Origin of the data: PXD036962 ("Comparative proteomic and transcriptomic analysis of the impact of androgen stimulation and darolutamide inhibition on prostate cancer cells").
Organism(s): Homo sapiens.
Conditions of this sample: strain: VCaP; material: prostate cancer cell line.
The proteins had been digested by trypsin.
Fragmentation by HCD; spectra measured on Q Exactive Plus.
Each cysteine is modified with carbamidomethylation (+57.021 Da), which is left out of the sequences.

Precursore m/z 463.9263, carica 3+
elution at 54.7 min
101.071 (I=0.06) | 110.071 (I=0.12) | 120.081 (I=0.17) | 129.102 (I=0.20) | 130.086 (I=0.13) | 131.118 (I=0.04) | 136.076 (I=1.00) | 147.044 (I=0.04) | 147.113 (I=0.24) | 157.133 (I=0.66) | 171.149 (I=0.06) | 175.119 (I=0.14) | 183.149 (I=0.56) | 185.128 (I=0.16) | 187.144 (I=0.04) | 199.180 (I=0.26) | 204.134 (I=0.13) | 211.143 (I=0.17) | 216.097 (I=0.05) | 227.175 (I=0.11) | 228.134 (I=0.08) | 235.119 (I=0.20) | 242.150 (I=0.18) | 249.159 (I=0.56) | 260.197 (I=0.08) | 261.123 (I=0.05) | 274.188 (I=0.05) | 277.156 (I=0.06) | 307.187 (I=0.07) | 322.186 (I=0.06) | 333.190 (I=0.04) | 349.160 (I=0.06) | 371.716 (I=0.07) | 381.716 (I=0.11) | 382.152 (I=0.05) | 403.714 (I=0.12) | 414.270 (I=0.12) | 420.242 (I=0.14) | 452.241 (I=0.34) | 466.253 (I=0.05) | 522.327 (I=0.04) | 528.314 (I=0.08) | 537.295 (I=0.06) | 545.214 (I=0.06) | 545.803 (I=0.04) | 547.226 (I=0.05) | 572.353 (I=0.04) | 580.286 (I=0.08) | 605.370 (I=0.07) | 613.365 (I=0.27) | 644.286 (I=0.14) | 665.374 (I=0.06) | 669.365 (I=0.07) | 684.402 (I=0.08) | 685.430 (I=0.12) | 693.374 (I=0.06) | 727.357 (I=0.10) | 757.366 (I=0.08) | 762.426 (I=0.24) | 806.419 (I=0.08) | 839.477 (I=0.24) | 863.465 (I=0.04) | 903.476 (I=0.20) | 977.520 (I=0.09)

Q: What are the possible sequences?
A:
1. IYPLPHM(ox)YVIK | 0.99

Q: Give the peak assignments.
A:
- 136.076: Y immonium
- 249.159: a2
- 452.241: y7 2+
- 147.113: y1
- 839.477: y7-CH4SO
- 903.476: y7
- 129.102: y1-H2O
- 644.286: int. PHM(ox)YV
- 420.242: y7-CH4SO 2+
- 130.086: y1-NH3
- 110.071: H immonium
- 403.714: y6 2+
- 806.419: y6
- 260.197: y2
- 757.366: int. PHM(ox)YVI
- 371.716: y6-CH4SO 2+
- 669.365: y5
- 545.214: int. PHM(ox)Y
- 277.156: b2
- 382.152: int. PHM(ox)
- 522.327: y4

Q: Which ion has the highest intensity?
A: Ion: Y immonium. m/z: 136.076. Corresponds to the immonium ion of tyrosine.